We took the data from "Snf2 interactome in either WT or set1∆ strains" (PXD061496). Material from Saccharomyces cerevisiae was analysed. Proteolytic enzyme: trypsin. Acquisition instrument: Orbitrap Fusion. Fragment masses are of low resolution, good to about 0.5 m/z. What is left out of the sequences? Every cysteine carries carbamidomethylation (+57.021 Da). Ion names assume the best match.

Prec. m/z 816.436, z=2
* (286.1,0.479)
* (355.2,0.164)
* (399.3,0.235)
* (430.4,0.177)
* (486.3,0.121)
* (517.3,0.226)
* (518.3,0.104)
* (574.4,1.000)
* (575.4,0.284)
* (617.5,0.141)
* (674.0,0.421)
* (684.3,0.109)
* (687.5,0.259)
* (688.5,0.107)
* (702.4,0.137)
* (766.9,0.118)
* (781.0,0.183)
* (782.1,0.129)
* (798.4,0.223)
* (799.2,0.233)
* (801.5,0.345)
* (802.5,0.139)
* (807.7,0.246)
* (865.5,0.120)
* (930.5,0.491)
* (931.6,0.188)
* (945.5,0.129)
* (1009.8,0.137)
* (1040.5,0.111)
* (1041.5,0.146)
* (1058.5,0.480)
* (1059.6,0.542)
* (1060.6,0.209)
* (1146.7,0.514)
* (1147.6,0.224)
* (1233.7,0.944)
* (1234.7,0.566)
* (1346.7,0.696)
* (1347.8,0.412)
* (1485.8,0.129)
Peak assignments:
mz,ion
574.4,y6
1233.7,y12
1346.7,y13
1234.7,y12 M+1
1059.6,y10
1146.7,y11
930.5,y9
1058.5,b9
286.1,b2
674.0,y13^2
1347.8,y13 M+1
801.5,y8
575.4,y6 M+1
687.5,y7
807.7,parent-H2O^2
399.3,b3
517.3,y5
1147.6,y11 M+1
1060.6,y10 M+1
931.6,y9 M+1
430.4,y4
1041.5,b9-NH3 or y10-H2O
617.5,y12^2
802.5,y8 M+1
702.4,b6
945.5,b8
1485.8,b14
486.3,b4
766.9,y14^2
1040.5,b9-H2O
684.3,b6-H2O
688.5,y7 M+1
518.3,y5 M+1
Interpretation: VWLSSEENIGSGLLK - very high, 99%
Elemental formula: C73H118N18O24; Monoisotopic mass: 1630.8566 Da; Matched intensity: 90%; Cleavages seen: 12 of 14; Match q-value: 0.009; Species: Saccharomyces cerevisiae; Precursor neutral mass: 1630.857 Da